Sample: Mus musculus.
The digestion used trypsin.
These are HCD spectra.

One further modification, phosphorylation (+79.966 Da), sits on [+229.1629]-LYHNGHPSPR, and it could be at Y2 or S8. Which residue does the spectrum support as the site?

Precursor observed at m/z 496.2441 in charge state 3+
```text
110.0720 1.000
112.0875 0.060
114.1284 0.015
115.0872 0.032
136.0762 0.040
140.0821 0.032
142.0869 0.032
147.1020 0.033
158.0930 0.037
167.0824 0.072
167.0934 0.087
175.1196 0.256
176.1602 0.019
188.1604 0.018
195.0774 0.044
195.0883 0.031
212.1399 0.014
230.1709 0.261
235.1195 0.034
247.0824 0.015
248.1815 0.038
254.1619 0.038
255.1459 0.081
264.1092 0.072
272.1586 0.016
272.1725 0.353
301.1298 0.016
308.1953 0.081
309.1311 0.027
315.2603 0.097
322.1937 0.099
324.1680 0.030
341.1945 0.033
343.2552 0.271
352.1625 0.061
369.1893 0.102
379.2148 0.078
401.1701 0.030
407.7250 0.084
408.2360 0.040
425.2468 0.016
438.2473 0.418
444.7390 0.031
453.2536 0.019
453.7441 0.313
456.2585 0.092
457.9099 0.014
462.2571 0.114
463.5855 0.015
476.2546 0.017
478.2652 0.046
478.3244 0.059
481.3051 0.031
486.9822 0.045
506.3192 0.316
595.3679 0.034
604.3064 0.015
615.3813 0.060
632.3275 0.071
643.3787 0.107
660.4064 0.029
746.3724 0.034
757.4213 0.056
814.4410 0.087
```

With the modification at S8, the peptide reads [+229.1629]-LYHNGHPS[+79.9663]PR. Supporting ion data: b3²⁺ at 322.1937, b2 at 506.3192 and b3 at 643.3787. Fit: S8, not Y2.

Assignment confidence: very high, 99%
Ions assigned: {"110.0720": "immonium H", "112.0875": "immonium R-NH3", "136.0762": "immonium Y", "158.0930": "y1-NH3", "167.0934": "int. GH-CO", "175.1196": "y1", "195.0883": "int. GH", "230.1709": "intact tag", "235.1195": "int. HP", "254.1619": "y2-H2O", "255.1459": "y2-NH3", "272.1725": "y2", "301.1298": "int. YH", "309.1311": "int. HNG", "315.2603": "a1", "322.1937": "b3²⁺", "341.1945": "y3-H3PO4", "343.2552": "b1", "379.2148": "b4²⁺", "407.7250": "b5²⁺", "438.2473": "y4-H3PO4", "463.5855": "p-H3PO4³⁺", "476.2546": "b6²⁺", "478.3244": "a2", "506.3192": "b2", "615.3813": "a3", "632.3275": "y6-H3PO4", "643.3787": "b3", "746.3724": "y7-H3PO4", "757.4213": "b4", "814.4410": "b5"}